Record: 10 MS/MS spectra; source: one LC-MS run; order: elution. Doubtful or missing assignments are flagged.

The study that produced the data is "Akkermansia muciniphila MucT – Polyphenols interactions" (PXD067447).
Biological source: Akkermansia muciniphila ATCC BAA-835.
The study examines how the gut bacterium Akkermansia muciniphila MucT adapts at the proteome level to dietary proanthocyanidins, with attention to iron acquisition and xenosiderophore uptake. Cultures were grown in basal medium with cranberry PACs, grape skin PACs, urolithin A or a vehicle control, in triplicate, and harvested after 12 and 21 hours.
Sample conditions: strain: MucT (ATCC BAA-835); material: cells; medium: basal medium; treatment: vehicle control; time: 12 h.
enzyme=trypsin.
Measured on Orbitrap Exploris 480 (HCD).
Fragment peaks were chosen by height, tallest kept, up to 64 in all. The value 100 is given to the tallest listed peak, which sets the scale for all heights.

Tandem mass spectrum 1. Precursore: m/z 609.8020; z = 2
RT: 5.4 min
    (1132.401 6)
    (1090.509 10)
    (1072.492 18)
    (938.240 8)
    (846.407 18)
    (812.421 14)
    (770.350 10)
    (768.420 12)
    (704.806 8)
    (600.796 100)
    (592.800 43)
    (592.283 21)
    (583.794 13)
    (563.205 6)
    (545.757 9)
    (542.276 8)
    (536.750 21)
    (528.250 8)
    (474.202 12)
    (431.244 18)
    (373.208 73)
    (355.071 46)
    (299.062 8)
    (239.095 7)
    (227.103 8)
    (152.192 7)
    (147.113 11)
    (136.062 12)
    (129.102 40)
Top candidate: none found

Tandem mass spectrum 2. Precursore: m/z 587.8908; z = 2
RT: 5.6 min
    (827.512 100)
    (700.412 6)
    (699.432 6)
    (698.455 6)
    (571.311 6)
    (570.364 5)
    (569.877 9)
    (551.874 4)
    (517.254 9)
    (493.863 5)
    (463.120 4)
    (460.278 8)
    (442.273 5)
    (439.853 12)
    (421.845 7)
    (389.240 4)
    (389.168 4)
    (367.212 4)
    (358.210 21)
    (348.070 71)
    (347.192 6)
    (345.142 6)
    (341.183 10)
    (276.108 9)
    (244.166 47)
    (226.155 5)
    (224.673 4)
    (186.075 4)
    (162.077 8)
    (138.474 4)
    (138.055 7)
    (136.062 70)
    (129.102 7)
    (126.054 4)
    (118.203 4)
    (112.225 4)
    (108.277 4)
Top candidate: KRLLLEKFK - 45%
Peak assignments: [(129.102, "y1-H2O"), (389.240, "y6(2+)")]

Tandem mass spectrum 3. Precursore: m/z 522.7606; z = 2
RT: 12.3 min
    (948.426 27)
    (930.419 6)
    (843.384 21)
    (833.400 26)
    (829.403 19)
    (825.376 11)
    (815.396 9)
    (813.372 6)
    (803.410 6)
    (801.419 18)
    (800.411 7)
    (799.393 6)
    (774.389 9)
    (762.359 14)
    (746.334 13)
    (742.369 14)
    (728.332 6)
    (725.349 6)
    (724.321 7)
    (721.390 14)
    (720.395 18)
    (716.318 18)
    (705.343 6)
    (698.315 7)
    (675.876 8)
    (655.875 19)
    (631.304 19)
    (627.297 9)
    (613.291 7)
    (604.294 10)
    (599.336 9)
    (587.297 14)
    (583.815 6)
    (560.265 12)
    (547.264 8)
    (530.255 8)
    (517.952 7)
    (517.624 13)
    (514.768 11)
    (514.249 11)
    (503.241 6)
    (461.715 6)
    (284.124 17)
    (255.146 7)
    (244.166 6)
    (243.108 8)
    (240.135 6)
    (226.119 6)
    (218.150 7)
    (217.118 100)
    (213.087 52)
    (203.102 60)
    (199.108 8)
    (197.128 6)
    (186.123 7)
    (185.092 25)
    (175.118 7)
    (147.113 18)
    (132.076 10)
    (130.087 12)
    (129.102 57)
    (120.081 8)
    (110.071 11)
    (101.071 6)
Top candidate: not identified

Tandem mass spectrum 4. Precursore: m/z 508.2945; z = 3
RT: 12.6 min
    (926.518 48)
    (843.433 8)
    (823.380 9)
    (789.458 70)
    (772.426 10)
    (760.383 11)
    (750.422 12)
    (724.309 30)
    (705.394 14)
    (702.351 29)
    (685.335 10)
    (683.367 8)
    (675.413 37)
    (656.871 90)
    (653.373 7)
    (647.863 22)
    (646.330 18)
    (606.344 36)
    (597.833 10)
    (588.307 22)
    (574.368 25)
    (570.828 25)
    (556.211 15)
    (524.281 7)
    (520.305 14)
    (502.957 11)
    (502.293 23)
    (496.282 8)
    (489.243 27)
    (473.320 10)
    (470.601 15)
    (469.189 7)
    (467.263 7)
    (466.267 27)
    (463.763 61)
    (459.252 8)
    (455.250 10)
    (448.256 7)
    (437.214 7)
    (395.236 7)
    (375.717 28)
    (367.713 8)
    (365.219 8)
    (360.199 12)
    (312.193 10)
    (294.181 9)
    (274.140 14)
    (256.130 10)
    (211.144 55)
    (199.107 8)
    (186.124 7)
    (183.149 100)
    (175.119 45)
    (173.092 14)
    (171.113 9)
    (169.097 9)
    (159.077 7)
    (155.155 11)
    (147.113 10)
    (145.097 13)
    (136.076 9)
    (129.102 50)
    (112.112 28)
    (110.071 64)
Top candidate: unidentified
Some peaks fit a peptide that may have been co-isolated: MEHASPAVNVENAR/3 at m/z 508.91, with y1 175.119, y3 360.199, b4 469.189, y4 489.243, y5 588.307, y6 702.351, b7 724.309, b8 823.380

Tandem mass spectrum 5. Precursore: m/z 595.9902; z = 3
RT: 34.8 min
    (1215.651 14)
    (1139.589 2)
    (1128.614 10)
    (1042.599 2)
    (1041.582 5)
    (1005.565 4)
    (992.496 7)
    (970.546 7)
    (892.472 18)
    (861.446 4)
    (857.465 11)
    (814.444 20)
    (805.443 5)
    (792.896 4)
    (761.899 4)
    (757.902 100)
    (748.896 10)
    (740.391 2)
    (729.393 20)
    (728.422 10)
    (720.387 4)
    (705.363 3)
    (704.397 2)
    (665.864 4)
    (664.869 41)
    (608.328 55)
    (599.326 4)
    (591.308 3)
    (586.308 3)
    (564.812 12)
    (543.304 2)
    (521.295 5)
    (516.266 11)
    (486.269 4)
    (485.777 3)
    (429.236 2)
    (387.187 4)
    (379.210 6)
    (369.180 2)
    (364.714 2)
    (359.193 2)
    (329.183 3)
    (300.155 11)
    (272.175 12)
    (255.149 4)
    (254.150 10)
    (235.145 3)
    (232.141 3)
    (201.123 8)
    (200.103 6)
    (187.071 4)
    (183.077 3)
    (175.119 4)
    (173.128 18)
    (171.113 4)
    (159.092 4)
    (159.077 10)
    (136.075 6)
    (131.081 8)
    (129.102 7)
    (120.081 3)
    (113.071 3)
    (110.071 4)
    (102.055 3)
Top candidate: not identified

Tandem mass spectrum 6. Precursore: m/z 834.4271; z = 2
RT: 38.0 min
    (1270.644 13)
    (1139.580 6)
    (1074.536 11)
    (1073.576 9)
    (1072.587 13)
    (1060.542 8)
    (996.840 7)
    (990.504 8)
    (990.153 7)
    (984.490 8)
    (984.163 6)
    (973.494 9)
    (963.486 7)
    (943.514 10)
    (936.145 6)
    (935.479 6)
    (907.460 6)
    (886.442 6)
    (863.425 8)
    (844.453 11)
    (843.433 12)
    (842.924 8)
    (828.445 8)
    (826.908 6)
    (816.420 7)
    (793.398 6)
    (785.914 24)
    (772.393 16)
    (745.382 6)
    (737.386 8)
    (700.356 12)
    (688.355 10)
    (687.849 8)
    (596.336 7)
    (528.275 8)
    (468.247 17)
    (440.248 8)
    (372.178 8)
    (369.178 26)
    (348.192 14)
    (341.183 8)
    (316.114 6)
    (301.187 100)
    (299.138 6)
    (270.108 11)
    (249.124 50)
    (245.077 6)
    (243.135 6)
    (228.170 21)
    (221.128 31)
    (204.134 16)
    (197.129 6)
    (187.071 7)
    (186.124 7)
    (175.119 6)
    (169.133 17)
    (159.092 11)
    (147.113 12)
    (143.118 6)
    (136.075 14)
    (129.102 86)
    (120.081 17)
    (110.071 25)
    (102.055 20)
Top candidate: no confident match

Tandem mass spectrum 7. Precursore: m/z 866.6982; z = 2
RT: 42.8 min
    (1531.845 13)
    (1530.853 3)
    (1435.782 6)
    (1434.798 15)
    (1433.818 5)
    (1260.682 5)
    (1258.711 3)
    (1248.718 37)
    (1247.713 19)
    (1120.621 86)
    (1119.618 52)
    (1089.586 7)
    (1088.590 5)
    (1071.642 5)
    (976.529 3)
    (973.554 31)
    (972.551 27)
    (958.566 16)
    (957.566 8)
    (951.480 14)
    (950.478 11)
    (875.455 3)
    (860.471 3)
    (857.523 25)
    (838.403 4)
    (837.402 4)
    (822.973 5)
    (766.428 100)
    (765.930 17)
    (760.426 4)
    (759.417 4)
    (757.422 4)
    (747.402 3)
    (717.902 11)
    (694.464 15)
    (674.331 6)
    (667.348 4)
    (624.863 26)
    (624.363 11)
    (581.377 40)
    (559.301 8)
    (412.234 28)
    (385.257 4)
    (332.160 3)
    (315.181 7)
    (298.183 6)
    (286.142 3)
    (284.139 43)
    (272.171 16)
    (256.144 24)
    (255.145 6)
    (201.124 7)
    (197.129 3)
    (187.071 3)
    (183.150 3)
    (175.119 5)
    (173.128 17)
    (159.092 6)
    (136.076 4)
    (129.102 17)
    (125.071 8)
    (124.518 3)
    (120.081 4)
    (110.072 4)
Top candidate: not identified

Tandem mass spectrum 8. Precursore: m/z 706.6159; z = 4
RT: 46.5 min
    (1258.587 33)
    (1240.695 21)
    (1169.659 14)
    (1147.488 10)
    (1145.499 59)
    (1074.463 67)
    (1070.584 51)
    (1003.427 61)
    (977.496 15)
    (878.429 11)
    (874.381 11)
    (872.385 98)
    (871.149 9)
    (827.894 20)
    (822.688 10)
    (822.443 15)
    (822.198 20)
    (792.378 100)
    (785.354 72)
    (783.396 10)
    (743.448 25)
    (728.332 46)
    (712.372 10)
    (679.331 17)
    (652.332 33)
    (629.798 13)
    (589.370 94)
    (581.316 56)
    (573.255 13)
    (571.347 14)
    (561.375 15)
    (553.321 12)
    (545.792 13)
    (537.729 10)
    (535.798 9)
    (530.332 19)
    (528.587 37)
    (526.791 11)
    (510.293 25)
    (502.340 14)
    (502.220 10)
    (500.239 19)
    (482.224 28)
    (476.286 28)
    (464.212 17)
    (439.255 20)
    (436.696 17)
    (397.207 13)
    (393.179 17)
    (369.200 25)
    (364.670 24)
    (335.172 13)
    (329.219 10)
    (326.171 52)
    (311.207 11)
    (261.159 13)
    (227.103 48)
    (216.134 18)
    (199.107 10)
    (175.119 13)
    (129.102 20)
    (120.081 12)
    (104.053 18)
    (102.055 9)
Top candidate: no peptide assigned

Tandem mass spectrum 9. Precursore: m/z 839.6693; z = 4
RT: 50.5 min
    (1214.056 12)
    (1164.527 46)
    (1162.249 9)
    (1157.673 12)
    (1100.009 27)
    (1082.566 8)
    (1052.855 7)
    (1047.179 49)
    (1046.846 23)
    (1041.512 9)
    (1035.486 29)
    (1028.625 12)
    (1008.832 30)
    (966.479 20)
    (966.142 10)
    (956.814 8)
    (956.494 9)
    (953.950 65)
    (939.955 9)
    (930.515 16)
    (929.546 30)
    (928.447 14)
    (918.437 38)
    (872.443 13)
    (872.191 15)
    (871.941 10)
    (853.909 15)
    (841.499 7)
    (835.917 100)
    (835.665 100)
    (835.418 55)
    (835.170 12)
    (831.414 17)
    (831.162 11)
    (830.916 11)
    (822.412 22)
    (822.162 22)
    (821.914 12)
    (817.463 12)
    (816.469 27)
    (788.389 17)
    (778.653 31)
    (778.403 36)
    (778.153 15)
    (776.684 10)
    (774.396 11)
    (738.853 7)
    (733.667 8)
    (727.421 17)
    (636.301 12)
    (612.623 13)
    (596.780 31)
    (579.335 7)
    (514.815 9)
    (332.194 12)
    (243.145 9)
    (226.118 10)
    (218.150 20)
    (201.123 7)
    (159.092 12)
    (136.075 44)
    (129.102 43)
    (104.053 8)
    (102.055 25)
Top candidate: not identified

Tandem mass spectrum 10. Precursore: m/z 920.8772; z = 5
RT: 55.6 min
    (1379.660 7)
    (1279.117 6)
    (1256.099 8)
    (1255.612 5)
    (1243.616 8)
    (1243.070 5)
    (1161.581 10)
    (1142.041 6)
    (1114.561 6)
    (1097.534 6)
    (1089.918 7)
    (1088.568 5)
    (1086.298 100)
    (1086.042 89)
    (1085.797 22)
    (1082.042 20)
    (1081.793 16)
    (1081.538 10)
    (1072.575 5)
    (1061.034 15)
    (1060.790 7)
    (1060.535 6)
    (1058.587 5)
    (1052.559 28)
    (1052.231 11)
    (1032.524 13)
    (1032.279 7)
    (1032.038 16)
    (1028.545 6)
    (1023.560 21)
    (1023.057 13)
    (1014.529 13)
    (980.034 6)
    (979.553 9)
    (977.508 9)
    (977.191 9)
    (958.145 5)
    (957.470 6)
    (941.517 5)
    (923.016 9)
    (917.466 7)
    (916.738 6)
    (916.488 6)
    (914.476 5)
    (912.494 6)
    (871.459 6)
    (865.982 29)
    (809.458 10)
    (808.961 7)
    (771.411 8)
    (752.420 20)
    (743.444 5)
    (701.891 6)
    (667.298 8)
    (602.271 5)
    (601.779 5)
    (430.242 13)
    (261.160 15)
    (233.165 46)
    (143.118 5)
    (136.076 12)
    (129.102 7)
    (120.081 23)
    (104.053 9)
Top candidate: unassigned